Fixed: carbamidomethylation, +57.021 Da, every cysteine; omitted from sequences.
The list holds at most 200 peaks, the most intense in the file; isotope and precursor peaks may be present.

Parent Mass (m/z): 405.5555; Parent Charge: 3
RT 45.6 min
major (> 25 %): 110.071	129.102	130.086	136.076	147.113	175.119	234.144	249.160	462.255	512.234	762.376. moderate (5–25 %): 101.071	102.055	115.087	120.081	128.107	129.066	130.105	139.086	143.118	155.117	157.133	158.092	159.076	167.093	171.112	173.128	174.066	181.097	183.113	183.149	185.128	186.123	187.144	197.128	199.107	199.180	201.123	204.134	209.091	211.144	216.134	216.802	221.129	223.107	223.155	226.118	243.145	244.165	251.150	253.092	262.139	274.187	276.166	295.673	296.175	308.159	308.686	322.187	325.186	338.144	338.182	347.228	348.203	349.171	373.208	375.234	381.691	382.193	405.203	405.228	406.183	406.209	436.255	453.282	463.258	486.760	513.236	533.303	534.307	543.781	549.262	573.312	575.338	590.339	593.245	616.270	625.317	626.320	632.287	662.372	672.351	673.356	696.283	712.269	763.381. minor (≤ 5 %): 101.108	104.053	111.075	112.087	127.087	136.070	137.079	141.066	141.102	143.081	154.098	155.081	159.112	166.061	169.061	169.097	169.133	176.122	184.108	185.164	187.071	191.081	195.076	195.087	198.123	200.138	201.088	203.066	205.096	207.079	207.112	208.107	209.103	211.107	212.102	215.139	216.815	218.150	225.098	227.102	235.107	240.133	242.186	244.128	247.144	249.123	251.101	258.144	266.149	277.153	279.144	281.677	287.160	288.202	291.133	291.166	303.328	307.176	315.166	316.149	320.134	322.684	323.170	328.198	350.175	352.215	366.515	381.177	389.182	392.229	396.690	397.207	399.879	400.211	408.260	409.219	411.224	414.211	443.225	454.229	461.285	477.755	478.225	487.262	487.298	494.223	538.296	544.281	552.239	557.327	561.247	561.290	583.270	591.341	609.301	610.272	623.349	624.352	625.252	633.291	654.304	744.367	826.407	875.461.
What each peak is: 147.113 (y1), 262.139 (y2), 349.171 (y3), 512.234 (y4), 625.317 (y5), 762.376 (y6), 381.691 (y6(2+)), 875.461 (y7), 486.760 (y8(2+)), 543.781 (y9(2+)), 243.145 (b2), 453.282 (b4), 590.339 (b5), 295.673 (b5(2+)), 352.215 (b6(2+)), 129.102 (y1-18), 130.086 (y1-17), 244.128 (y2-18), 494.223 (y4-18), 744.367 (y6-18), 477.755 (y8-18(2+)), 226.118 (b2-17), 322.187 (b3-18), 323.170 (b3-17), 436.255 (b4-17), 573.312 (b5-17), 287.160 (b5-17(2+)), 101.108 (a1), 399.879 (precursor-17(3+)), 325.186 (NPI internal), 348.203 (PIH internal), 414.211 (HLY internal), 461.285 (PIHL internal), 624.352 (PIHLY internal), 110.071 (Imm-H), 136.076 (Imm-Y), 111.075 (Imm-H M+1), 130.105 (y1-18 M+1), 137.079 (Imm-Y M+1), 350.175 (y3 M+1), 382.193 (y6(2+) M+1), 487.262 (y8(2+) M+1), 513.236 (y4 M+1), 544.281 (y9(2+) M+1), 591.341 (b5 M+1), 626.320 (y5 M+1), 763.381 (y6 M+1)
First choice: KNPIHLYSDK (0.99)
Modifications: none; Theoretical neutral mass: 1213.6455 Da; Error: -0.7 ppm; Cleavages seen: 9 of 9; Observed mass: 1213.645 Da

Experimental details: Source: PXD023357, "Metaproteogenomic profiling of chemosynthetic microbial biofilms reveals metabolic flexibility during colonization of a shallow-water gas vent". Experimental condition: organism: microbial mat metagenome (Epsilon- and Gammaproteobacteria); material: filamentous microbial biofilm; setting: shallow-water marine gas vent, about 3 m depth; extract: total protein, Laemmli buffer and urea, in-gel trypsin digest; method: label-free nanoLC-MS/MS, C18, Q Exactive HF, data-dependent acquisition. Digestion: trypsin.